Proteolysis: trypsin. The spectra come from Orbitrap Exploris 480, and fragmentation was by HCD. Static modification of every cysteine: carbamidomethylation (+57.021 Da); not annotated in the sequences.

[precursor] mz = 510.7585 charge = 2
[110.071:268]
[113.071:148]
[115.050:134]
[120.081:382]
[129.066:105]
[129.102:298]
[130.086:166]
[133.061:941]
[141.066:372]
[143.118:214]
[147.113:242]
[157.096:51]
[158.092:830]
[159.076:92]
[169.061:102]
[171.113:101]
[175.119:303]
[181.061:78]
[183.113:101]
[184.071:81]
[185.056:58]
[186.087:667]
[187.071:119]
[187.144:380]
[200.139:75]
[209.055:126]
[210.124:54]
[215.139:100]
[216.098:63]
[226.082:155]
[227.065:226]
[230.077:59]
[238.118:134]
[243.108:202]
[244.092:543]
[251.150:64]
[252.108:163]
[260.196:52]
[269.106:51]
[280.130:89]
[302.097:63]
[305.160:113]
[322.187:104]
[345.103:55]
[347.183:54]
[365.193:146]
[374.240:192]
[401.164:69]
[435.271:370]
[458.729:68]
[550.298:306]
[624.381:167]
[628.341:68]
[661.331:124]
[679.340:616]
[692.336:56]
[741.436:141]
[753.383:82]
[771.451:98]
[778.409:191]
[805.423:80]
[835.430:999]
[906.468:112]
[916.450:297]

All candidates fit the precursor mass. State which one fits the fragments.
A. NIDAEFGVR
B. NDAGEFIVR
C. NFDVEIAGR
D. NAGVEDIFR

Answer: D (NAGVEDIFR). Matched ions (b and y): 2 for A, 3 for B, 2 for C and 10 for D.

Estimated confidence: 0.99
Fragment ions: imm F at 120.081, int. AG at 129.066, int. GV-CO at 129.102, int. GV at 157.096, a2 at 158.092, b2-NH3 at 169.061, y1 at 175.119, b2 at 186.087, b3-NH3 at 226.082, b3 at 243.108, y2-NH3 at 305.160, y2 at 322.187, int. GVED at 401.164, y3 at 435.271, y4 at 550.298, y5-H2O at 661.331, y5 at 679.340, y6 at 778.409, y7 at 835.430, y8 at 906.468